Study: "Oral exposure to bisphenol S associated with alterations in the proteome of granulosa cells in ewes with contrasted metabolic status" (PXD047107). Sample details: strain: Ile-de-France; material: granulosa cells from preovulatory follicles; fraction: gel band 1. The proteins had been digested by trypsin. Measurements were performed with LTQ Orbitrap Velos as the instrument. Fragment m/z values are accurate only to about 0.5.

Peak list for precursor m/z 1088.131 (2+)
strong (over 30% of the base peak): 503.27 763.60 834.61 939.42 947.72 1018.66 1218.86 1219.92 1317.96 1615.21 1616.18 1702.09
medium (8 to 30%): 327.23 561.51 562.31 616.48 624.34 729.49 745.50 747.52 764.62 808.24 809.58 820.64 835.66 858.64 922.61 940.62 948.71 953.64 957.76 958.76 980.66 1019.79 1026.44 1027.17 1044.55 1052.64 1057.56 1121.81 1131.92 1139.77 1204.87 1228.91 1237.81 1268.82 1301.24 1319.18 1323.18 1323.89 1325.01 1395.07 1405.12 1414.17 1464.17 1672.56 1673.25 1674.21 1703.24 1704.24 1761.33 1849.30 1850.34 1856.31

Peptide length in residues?
21 residues long.

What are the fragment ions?
1218.86 y12
1615.21 y16
1018.66 y10
763.60 y7
834.61 y8
1219.92 y12+i
947.72 y9
1616.18 y16+i
503.27 y5
1317.96 y13
1702.09 y17
561.51 b5
1019.79 y10+i
1131.92 y11
957.76 b9
327.23 b3
1849.30 y18
1044.55 b10
1228.91 b12
1405.12 y14
1703.24 y17+i
835.66 y8+i
1395.07 b14-H2O
958.76 b9+i
1856.31 b18-NH3
1325.01 b13-NH3
1673.25 b16
616.48 y6
1139.77 b11-H2O
948.71 y9+i
808.24 y16²⁺
858.64 b8
764.62 y7+i
745.50 y7-H2O
562.31 b5+i
1850.34 y18+i
1323.89 b13-H2O

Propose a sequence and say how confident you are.
NVIFSPLSVSIALAFLSLGAR
Estimated confidence: 0.99
Competing matches: -

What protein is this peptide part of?
Uncharacterized protein (LOC101116892, A0AC11BCX1), residues 127 to 147 (not unique: other genes encoding it, 1).